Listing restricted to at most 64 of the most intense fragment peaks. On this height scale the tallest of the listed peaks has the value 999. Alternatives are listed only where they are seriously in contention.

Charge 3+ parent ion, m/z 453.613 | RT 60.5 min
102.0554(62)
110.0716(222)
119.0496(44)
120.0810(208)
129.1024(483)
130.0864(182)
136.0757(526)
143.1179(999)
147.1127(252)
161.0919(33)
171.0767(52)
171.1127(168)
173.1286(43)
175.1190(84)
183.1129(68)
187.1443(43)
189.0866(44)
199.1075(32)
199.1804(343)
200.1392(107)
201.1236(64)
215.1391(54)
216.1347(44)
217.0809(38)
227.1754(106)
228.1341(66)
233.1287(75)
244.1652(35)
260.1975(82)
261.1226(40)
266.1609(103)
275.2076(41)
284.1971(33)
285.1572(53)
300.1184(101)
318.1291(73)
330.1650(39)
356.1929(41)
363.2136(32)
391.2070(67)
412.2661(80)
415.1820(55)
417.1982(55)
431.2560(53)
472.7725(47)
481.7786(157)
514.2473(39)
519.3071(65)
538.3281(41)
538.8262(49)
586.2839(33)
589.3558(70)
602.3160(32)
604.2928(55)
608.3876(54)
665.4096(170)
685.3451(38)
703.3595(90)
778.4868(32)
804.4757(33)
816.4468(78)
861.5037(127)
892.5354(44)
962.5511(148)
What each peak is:
147.1127 → y1 +K
260.1975 → y2 +L
589.3558 → y5 +TEV
804.4757 → y7 +SK
861.5037 → y8 +G
431.2560 → y8(2+)
962.5511 → y9 +T
481.7786 → y9(2+)
171.1127 → b2 +GI
284.1971 → b3 +L
129.1024 → y1-H2O
130.0864 → y1-NH3
472.7725 → y9-H2O(2+)
143.1179 → a2
330.1650 → TEV internal
102.0554 → Imm-E
Likeliest peptide: GILLTGSKTEVLK, 99%
Monoisotopic mass: 1357.8181 Da; Bond coverage: 8 of 12; From protein: Protein mono-ADP-ribosyltransferase PARP14 (PARP14, Q460N5)

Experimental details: Taxon: Homo sapiens. Proteome profiling of primary human dermal fibroblasts and endothelial cells stimulated with interleukin 1-beta, fractionated into secreted, cytoplasmic and nuclear proteins, to define cell type-specific inflammatory signatures. This dataset holds the nuclear protein fraction of stimulated fibroblasts only. Recorded for this sample: material: fibroblast cells; treatment: interleukin 1-beta; extract: nuclear protein fraction; method: data-dependent LC-MS/MS, Q Exactive, label-free. Digestion was done with trypsin. Peptide fragmentation: HCD.